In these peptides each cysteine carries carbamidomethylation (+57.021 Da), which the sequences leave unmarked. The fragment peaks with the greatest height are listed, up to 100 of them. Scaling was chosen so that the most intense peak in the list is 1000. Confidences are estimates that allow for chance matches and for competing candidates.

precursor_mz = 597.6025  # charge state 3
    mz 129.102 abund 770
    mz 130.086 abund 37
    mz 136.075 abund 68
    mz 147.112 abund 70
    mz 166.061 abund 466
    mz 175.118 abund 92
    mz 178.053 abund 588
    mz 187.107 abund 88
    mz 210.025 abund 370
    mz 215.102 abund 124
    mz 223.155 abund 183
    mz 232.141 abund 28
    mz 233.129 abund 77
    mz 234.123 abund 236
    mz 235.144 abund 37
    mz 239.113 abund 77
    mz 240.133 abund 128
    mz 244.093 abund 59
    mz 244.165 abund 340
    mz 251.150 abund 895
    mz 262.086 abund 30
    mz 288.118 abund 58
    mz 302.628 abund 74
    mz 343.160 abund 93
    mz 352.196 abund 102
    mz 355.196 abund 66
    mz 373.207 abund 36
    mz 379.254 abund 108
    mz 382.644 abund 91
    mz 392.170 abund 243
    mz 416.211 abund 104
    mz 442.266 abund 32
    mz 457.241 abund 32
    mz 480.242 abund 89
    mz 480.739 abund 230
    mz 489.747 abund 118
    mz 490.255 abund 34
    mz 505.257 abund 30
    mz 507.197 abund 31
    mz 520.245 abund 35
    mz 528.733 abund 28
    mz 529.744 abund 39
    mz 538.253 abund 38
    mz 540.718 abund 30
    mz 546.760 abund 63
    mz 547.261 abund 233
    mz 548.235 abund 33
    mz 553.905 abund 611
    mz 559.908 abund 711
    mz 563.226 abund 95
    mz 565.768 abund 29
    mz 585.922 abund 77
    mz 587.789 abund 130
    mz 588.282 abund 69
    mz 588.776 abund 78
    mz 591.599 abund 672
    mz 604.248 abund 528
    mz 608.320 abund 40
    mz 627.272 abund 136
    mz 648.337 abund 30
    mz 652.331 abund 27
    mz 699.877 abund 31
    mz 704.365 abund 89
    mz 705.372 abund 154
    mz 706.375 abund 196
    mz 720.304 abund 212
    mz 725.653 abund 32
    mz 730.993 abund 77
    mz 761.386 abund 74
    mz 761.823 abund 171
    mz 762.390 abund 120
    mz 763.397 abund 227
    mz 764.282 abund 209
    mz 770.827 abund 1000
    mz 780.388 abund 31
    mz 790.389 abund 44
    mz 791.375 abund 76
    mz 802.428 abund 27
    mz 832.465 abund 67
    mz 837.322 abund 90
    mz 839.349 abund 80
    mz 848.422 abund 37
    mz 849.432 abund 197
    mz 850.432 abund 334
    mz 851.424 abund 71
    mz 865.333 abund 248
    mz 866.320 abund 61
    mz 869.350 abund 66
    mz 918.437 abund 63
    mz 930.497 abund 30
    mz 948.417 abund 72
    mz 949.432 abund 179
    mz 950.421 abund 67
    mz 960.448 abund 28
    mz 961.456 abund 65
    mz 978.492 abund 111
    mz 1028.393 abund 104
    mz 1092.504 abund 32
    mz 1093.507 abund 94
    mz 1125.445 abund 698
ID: IHTGEKPYTCPDCGR, very high
Chemical formula: C74H115N23O25S2 | Error: -1.1 ppm | Bonds covered: 13 of 14 | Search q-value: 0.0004 | Species: Homo sapiens | Neutral mass: 1789.786 Da
Peak identities:
136.08,imm(Y)
175.12,y1
223.16,a2
232.14,y2
239.11,int. HT
251.15,b2
262.09,int. TC
288.12,int. TGE
302.63,y5^2
352.20,b3
355.20,int. EKP
373.21,b7-H2O^2
382.64,y6^2
392.17,y3
416.21,int. TGEK
505.26,b9-H2O^2
507.20,y4
520.25,b5-H2O
559.91,y14^3
563.23,y9^2
591.60,p-H2O^3
604.25,y5
627.27,y10^2
648.34,b6-H2O
720.30,y12^2
761.82,y13-H2O^2
764.28,y6
770.83,y13^2
839.35,y14^2
865.33,y7
1028.39,y8
1125.45,y9

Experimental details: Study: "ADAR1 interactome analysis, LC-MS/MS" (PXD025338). Sample from Homo sapiens. Experimental condition: strain: HEK-293T; material: cells. Proteins were digested with trypsin. MS instrument: Q Exactive | fragmentation: HCD.